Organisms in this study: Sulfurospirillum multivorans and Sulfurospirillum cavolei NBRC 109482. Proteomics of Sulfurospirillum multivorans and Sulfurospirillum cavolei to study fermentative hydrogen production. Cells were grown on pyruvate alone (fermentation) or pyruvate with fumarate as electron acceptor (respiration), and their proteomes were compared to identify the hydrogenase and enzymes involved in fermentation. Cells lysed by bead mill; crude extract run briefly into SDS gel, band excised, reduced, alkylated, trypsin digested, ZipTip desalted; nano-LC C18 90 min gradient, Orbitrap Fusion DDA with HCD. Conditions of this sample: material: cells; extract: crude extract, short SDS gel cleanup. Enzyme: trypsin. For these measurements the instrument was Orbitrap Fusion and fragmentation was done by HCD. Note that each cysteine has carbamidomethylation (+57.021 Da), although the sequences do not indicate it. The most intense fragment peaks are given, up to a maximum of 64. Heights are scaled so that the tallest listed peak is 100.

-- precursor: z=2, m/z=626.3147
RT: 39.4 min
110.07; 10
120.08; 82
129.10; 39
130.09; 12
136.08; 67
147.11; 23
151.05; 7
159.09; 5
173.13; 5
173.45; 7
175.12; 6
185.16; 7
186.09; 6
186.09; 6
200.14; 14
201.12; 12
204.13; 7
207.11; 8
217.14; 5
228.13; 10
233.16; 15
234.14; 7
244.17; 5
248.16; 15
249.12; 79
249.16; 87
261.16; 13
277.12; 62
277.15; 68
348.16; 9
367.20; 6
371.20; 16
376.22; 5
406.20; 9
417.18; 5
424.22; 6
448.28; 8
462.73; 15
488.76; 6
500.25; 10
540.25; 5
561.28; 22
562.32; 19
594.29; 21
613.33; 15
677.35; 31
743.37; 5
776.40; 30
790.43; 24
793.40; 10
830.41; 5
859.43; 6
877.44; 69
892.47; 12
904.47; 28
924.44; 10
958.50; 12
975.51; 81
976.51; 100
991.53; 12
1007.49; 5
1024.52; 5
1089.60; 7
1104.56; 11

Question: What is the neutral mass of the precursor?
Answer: The value is 1250.615 Da, the product of (m/z − 1.00728) and 2.

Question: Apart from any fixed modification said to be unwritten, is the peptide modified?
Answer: No, there is none to report.

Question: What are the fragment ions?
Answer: immonium F 120.08, y1-H2O 129.10, y1-NH3 130.09, y1 147.11, y2 248.16, a2 249.12, b2 277.12, b3 348.16, y4 448.28, y5 562.32, y6 677.35, y7 790.43, y8 904.47, y9 975.51, y9+i 976.51, y10 1104.56

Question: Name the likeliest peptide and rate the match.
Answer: FEANLDNSITK
Posterior probability: 99%

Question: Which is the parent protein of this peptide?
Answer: Agmatine deiminase family protein (SMUL_2216, A0AA86AN66, Sulfurospirillum multivorans), residues 110 to 120.

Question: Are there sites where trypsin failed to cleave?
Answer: No.